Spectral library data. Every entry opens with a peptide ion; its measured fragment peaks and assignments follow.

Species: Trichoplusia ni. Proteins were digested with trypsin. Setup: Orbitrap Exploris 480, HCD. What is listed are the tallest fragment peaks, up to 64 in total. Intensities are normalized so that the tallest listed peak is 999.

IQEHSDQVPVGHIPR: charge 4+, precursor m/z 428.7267
120.082 188
122.218 52
129.103 159
130.088 51
131.119 59
134.519 52
136.076 65
147.114 57
149.588 60
169.135 335 internal-VP-CO
175.120 133 y(1)
178.429 54
197.130 105 internal-VP
200.141 59
201.125 487
207.115 66
229.120 98
234.148 69
245.995 64
246.993 62
249.101 62 internal-EH-H2O
250.677 52
254.152 65 internal-PVG
255.147 67 y(2)-NH3
260.975 57
261.664 74 y(4)++
267.111 79 internal-EH
272.174 701 y(2)
290.175 174 y(5)++
339.708 58 y(6)++
340.147 55
350.148 72
354.143 130 internal-EHS
363.148 68
368.264 54
385.259 152 y(3)
388.235 670 y(7)++
438.193 84
465.176 64
477.247 65
484.915 59
499.339 87
504.298 109 internal-PVGHI
522.318 207 y(4)
528.269 95
579.220 141
579.340 802 y(5)
597.233 246
621.313 71
628.383 93
663.098 55
678.411 297 y(6)
707.279 146
708.266 298
725.290 233
775.463 999 y(7)
787.337 66
806.346 73
807.333 147
824.359 95
838.378 101 b(7)
1234.467 56
1582.450 69
1636.364 53
Assignment confidence: 0.99

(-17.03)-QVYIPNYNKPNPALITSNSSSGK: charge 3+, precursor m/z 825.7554
129.103 166 y(1)-H2O
136.077 999 immonium Y
167.082 39
169.099 36 internal-PA
184.110 44 internal-PN-CO
204.136 56 y(2)
210.026 163
212.104 291 internal-PN
226.120 52
249.161 185
278.115 73 internal-NY
291.168 98 y(3)
346.176 51 a(3)
374.173 413 b(3)
375.170 179 internal-PNY
378.201 77 y(4)
380.195 35 internal-PNPA
420.193 28
459.263 161
461.217 29
465.233 71 y(5)
472.188 48
484.757 42
489.212 148 internal-PNYN
493.280 48 internal-PNPAL
498.754 101
546.780 47
555.293 71
579.278 77 y(6)
583.256 51
600.281 67
617.306 229 internal-PNYNK
663.679 47
664.012 71
666.311 190 y(7)
668.974 30
750.908 61 y(15)++
767.358 517 y(8)
767.439 39
785.393 34
807.930 43 y(16)++
828.406 143
880.441 381 y(9)
889.463 89 y(17)++
946.490 84 y(18)++
946.990 114 y(18)++ isotope
979.470 40
986.502 67 y(19)-NH3++
986.999 194
993.525 235 y(10)
995.011 625 y(19)++
1064.568 47 y(11)
1065.555 37
1092.555 35
1109.582 126
1161.618 191 y(12)
1222.665 91
1275.652 36 y(13)
1355.689 33 y(14)-NH3
1372.715 479 y(14)
1500.823 35 y(15)
1501.813 67
1614.850 33 y(16)
1615.869 49
Assignment confidence: 0.99

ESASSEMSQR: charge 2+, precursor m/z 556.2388
121.395 26
126.056 151
129.067 34
129.103 30
131.083 191 internal-SA-CO
139.655 24
141.067 55 internal-SA-H2O
147.078 53 internal-SS-CO
149.842 26
151.733 30
157.062 102 internal-SS-H2O
159.077 163 internal-SA
171.078 148
175.073 85 internal-SS
175.120 248 y(1)
181.062 110
189.088 297 a(2)
199.073 354 b(2)-H2O
217.083 192 b(2)
224.104 246
228.100 50 internal-SAS-H2O
229.782 28
242.116 54
246.111 29 internal-SAS
252.100 93
254.325 29
268.094 38
270.110 248 b(3)-H2O
286.106 62 internal-SSE-H2O
286.154 35 y(2)-NH3
288.122 40 b(3)
303.180 97 y(2)
304.117 44 internal-SSE
329.148 53
339.133 93
356.160 33
357.144 138 b(4)-H2O
360.163 34 y(6)-H2O++
373.187 71 y(3)-NH3
375.718 31
386.162 36
390.212 454 y(3)
398.170 34
408.154 66
426.164 68
482.718 44 y(9)-H2O++
504.228 41 y(4)-NH3
521.254 672 y(4)
537.201 42
632.287 85 y(5)-H2O
633.280 25
650.297 584 y(5)
719.320 82 y(6)-H2O
737.330 999 y(6)
788.343 81
806.352 96 y(7)-H2O
807.343 43 y(7)-NH3
824.363 986 y(7)
834.342 33
843.132 26
895.400 508 y(8)
913.678 41
982.436 125 y(9)
Assignment confidence: 0.99

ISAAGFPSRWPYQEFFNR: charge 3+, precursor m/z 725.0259
120.082 229 immonium F
129.103 37
131.083 36 internal-SA-CO
133.044 101
150.991 39
157.109 37 y(1)-H2O
159.077 72 internal-SA
161.094 44
173.130 165 a(2)
175.120 131 y(1)
177.104 42
183.114 220 b(2)-H2O
185.093 37 internal-PS
200.105 66 internal-AAG
201.124 196 b(2)
213.088 66
230.116 38 internal-SAA
235.121 42
254.151 299 b(3)-H2O
261.125 42 internal-PY
269.127 83
272.162 84 b(3)
287.137 52 internal-SAAG
319.179 46
341.195 51 internal-PSR
371.176 37
416.195 53
583.305 135 y(4)
628.279 57
683.294 51
712.347 71 y(5)
727.343 37
765.877 70
796.376 53
805.387 187 y(12)-NH3++
813.899 893 y(12)++
814.401 999 y(12)++ isotope
841.410 39
887.437 191 y(13)++
895.443 161
907.438 42 y(14)-NH3++
915.944 596 y(14)++
916.446 809 y(14)++ isotope
951.463 322 y(15)++
951.965 453 y(15)++ isotope
962.466 39
966.466 54
978.471 42 y(16)-NH3++
978.986 37
986.980 375 y(16)++
987.484 553 y(16)++ isotope
999.712 37
1021.490 54 y(17)-H2O++
1030.499 591 y(17)++
1031.000 870 y(17)++ isotope
1031.130 58
1100.525 174 y(8)
1107.525 45
1191.570 42
1192.569 42
1286.599 71 y(9)
1447.689 36
1609.772 71 y(12)-NH3
1677.786 37
Assignment confidence: 0.99

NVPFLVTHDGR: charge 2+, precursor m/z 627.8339
120.081 28 immonium F
127.087 53
141.103 100
169.098 117
175.120 14 y(1)
185.166 18
186.125 858 a(2)
214.120 146 b(2)
217.135 329 internal-PF-CO
232.142 286 y(2)
233.166 17 internal-FL-CO
239.115 13 internal-TH
245.130 420 internal-PF
261.161 21 internal-FL
293.143 15 y(5)++
311.173 31 b(3)
342.676 23 y(6)++
347.169 49 y(3)
354.142 11 internal-THD
354.184 15
358.215 250 internal-PFL
399.219 89 y(7)++
429.288 38
457.284 64 internal-VPFL
467.202 12 y(4)-NH3
472.260 11
472.754 92 y(8)++
484.229 114 y(4)
512.276 19
521.281 553 y(9)++
540.318 15
558.332 17 internal-PFLVT
567.265 11 y(5)-H2O
568.250 21 y(5)-NH3
571.323 13 b(5)
575.807 35
585.278 424 y(5)
666.332 14 y(6)-H2O
667.323 12 y(6)-NH3
684.347 443 y(6)
695.392 14 internal-PFLVTH
779.421 12 y(7)-H2O
780.406 13 y(7)-NH3
797.432 509 y(7)
810.419 71
884.466 11
885.458 12
944.501 280 y(8)
981.528 17
997.529 10
1023.542 23
1024.531 53 y(9)-NH3
1041.554 999 y(9)
Assignment confidence: 0.99